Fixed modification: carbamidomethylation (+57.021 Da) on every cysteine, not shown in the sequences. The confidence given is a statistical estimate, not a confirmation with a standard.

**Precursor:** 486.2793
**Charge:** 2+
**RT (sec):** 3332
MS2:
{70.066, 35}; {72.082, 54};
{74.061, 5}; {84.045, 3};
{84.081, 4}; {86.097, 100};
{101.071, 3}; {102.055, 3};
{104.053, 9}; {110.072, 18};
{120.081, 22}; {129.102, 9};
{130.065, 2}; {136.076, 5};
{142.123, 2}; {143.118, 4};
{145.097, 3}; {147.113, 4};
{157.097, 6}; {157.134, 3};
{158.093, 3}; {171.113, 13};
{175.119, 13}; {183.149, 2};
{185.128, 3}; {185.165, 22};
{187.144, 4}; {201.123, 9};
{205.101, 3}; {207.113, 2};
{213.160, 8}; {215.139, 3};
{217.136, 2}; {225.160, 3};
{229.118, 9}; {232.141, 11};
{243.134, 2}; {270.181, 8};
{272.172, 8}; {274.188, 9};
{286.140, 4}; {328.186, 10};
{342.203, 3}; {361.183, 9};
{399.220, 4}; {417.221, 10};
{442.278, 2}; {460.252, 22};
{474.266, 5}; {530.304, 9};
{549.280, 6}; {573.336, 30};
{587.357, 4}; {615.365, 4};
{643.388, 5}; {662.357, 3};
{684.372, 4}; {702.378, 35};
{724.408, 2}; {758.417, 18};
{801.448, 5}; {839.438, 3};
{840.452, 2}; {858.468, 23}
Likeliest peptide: LGVELVEGR (prob. 99%)
Matched intensity: 60% | Bonds covered: 8 of 8 | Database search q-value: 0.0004 | Order not fixed by the main ion series: none
Assigned peaks:
imm(L/I): 86.097
imm(V): 72.082
y6: 702.378
y5: 573.336
y8: 858.468
y4: 460.252
y1: 175.119
b2: 171.113
y2: 232.141
int(VE-CO): 201.123
int(GV-CO): 129.102
int(VE): 229.118
y3: 361.183
b3: 270.181
int(GV): 157.097
y7: 801.448
a2: 143.118
y6-H2O: 684.372
b4: 399.220
int(GVE): 286.140
imm(E-H2O): 84.045
int(EL-CO): 215.139
int(VEL): 342.203
imm(E): 102.055
y1-NH3: 158.093
y8-H2O: 840.452
int(EL): 243.134
Likely interfering peptide: LVDLIGGQR (2+), giving b2 213.160, b3 328.186, y4 417.221, y5 530.304, y6 643.388, y7 758.417

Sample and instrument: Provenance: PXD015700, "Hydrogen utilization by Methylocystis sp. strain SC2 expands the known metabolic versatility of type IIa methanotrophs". Source species: Methylocystis hydrogenophila. The sample: strain: SC2; material: cells. Digestion enzyme: trypsin. MS used: Q Exactive.